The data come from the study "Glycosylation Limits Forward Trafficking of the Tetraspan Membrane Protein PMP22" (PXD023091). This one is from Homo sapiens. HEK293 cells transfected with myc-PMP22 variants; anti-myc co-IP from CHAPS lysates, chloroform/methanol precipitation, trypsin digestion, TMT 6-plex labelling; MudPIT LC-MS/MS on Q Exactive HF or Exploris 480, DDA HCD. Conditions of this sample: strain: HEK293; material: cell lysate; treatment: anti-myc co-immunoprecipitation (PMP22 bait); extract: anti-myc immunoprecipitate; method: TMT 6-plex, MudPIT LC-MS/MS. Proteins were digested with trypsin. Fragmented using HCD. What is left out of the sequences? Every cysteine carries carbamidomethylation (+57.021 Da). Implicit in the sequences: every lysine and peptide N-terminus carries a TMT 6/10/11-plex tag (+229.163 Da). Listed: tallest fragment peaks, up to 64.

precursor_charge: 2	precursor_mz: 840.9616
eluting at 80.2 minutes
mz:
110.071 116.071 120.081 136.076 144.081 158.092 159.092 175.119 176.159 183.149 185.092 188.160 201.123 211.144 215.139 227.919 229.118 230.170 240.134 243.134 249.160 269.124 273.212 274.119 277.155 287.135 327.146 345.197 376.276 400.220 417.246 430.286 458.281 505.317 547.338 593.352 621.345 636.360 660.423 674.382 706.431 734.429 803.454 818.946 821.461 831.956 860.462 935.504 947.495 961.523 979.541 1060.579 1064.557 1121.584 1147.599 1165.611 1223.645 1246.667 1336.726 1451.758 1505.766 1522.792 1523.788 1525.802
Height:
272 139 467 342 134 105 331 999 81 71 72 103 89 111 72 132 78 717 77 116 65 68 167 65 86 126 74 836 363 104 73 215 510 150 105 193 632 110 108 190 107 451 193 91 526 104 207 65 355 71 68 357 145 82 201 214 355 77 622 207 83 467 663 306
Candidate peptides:
- DLYLSWGTVLER, probability 0.99
Molecular formula: C75[13C]4H122N17[15N]O22; Error: +0.1 ppm; Intensity explained: 66%; Backbone bonds with an ion: 10 of 11; Organism: Homo sapiens; Order not fixed by the main ion series: L10-E11
Ion assignments: 175.119 = y(1), 345.197 = b(1), 230.170 = intact tag, 621.345 = b(3), 1336.726 = y(11), 821.461 = b(5), 458.281 = b(2), 734.429 = b(4), 1060.579 = y(9), 947.495 = y(8), 1223.645 = y(10), 136.076 = immonium Y, 159.092 = immonium W, 430.286 = a(2), 1165.611 = b(8), 860.462 = y(7), 1147.599 = b(8)-H2O, 593.352 = a(3), 803.454 = b(5)-H2O, 674.382 = y(6), 1064.557 = b(7), 287.135 = y(2)-NH3, 243.134 = LE internal, 706.431 = a(4), 158.092 = y(1)-NH3, 831.956 = precursor-H2O²⁺, 400.220 = y(3)-NH3, 201.123 = LS internal, 277.155 = LY internal, 1246.667 = b(9)-H2O, 417.246 = y(3), 215.139 = LE-CO internal, 249.160 = LY-CO internal, 274.119 = SW internal